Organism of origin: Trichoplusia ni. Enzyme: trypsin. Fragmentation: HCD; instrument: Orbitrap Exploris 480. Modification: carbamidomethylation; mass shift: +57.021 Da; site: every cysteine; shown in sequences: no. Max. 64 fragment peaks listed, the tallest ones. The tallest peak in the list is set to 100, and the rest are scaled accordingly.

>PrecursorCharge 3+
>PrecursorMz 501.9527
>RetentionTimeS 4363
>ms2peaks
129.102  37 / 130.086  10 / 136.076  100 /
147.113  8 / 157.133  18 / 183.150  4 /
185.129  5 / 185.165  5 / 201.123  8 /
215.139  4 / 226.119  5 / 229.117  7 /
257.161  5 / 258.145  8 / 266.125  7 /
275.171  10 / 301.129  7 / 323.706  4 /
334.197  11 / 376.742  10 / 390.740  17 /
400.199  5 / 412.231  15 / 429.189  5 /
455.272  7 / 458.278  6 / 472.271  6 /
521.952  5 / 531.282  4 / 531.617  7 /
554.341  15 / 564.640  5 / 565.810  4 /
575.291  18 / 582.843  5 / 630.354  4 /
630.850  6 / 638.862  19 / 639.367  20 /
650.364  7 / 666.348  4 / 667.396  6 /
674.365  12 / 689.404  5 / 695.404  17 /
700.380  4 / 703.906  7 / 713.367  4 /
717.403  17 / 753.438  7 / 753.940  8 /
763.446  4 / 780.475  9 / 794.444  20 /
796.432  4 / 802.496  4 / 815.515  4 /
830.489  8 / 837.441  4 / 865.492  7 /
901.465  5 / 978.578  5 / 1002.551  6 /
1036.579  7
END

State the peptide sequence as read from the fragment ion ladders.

With a charge of 3+, the precursor at m/z 501.9527 amounts to 1502.836 Da as a neutral molecule.

y series, read from the C-terminus, beginning at water plus a proton (19.018):
y1 147.113: +128.095 = K
y2 275.171: +128.058 = Q
y3 412.231: +137.060 = H
y4 575.291: +163.060 = Y
y5 674.365: +99.074 = V
The gap from the last y ion to the whole peptide (MH+) is 829.48, which corresponds to an unread stretch

From the N-terminus, the b series, with one proton (1.007) as its origin:
b 455.272: +454.265 = an unread stretch
b 554.341: +99.069 = V
b 717.403: +163.062 = Y
b 830.489: +113.086 = L/I

Reading, N- to C-terminus: (454.265 Da)VYLVYHQK (unresolved stretches are given as masses). L is written for L/I.

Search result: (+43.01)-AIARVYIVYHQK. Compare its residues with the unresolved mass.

(+43.01)-AIAR accounts for the 454.265 gap (calc. 454.265).
The peptide's calculated mass is 1502.836 Da.

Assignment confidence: 85%
Matched peaks: 129.10 y1-H2O | 130.09 y1-NH3 | 136.08 imm. Y | 147.11 y1 | 157.13 internal-IA-CO | 185.13 internal-IA | 257.16 y2-H2O | 258.15 y2-NH3 | 266.13 internal-HQ | 275.17 y2 | 301.13 internal-YH | 400.20 internal-VYH | 412.23 y3 | 429.19 internal-YHQ | 455.27 b4 | 554.34 b5 | 575.29 y4 | 630.35 y10-NH3²⁺ | 638.86 y10²⁺ | 639.37 y10²⁺ 13C | 674.37 y5 | 695.40 y11²⁺ | 700.38 b6-NH3 | 717.40 b6 | 802.50 a7 | 830.49 b7